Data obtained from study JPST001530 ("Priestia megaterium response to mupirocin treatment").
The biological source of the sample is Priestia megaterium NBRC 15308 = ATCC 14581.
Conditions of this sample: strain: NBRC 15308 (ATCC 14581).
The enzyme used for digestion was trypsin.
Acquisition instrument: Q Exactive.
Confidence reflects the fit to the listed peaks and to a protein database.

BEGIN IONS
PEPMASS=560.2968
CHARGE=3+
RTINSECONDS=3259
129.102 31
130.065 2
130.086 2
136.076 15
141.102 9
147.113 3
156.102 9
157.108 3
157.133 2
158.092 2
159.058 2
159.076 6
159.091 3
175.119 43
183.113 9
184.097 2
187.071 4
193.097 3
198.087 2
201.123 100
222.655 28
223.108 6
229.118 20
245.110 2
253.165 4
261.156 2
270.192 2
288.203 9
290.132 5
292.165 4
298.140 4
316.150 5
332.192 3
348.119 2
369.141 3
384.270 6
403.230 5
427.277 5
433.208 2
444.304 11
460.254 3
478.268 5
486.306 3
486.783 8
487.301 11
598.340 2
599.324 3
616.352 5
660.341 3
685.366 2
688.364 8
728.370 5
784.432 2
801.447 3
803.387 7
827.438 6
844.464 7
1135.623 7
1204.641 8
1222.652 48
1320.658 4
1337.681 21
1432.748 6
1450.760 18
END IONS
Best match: DILDSYKVEGDLRR, 0.99
Modifications: none; Calculated mass: 1677.8686 Da; Cleavages seen: 9 of 13; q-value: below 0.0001; Protein's organism: Priestia megaterium
Interpreted peaks:
imm. Y	136.076
y1-18	157.108
y1-17	158.092
internal EG-28	159.076
y1	175.119
internal EG	187.071
a2	201.123
y3(2+)	222.655
b2	229.118
internal LR	270.192
internal YK	292.165
internal LDS-18	298.140
internal LDS	316.150
y3-17	427.277
y3	444.304
y8-17(2+)	478.268
y8(2+)	486.783
y5-18	598.340
y5-17	599.324
y5	616.352
y11-18(2+)	660.341
y6-17	728.370
y7-17	827.438
y7	844.464
y9	1135.623
y10-18	1204.641
y10	1222.652
y11-17	1320.658
y11	1337.681
y12-18	1432.748
y12	1450.760